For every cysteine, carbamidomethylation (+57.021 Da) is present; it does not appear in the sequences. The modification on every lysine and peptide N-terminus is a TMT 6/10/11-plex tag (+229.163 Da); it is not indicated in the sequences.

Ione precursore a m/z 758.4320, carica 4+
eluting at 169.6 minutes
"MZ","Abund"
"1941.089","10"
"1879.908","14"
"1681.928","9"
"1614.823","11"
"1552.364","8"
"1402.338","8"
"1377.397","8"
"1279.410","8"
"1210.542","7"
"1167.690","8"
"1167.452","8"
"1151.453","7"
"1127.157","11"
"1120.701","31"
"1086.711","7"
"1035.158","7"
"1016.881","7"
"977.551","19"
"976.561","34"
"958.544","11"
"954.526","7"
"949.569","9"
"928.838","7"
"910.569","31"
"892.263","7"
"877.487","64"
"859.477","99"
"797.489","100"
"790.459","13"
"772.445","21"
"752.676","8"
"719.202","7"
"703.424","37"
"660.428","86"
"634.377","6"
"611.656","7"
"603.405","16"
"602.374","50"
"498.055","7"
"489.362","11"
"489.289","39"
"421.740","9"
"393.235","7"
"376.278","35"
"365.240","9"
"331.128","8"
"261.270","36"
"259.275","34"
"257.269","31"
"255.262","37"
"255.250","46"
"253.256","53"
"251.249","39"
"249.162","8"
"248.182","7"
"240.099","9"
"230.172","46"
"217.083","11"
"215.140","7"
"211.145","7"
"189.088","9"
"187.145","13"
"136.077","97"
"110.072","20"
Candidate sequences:
#1 TASLTSSVYLTLSENNPLIHGNLK (99%)
PTMs: only the fixed ones | Elemental formula: C129[13C]8H226N32[15N]2O42 | Theoretical neutral mass: 3029.6803 Da | Backbone bonds with an ion: 13 of 23 | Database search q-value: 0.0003 | Source protein: VWFD domain-containing protein (MGAL_10B092382A, A0A8B6HNF8) | Species: Mytilus galloprovincialis
Peak labels: {"110.072": "immonium H", "136.077": "immonium Y", "187.145": "int. LT-28", "189.088": "int. TS", "211.145": "int. PL", "215.140": "int. LT", "217.083": "int. SE", "230.172": "cleaved tag", "331.128": "int. SEN", "376.278": "y1", "489.289": "b3", "489.362": "y2", "602.374": "b4", "603.405": "y3", "660.428": "y4", "703.424": "b5", "772.445": "b6-18", "790.459": "b6", "797.489": "y5", "859.477": "b7-18", "877.487": "b7", "910.569": "y6", "958.544": "b8-18", "976.561": "b8", "1120.701": "y8"}

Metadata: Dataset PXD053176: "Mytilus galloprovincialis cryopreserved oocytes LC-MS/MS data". The sample comes from Mytilus galloprovincialis. Experimental condition: material: oocytes; multiplexed conditions: seawater control, DMSO 1.5 M, ethylene glycol 1.5 M, each cryoprotectant with flash freezing or monitored slow freezing; fraction: 8. Protein digestion was performed with trypsin. Instrument: LTQ Orbitrap Elite.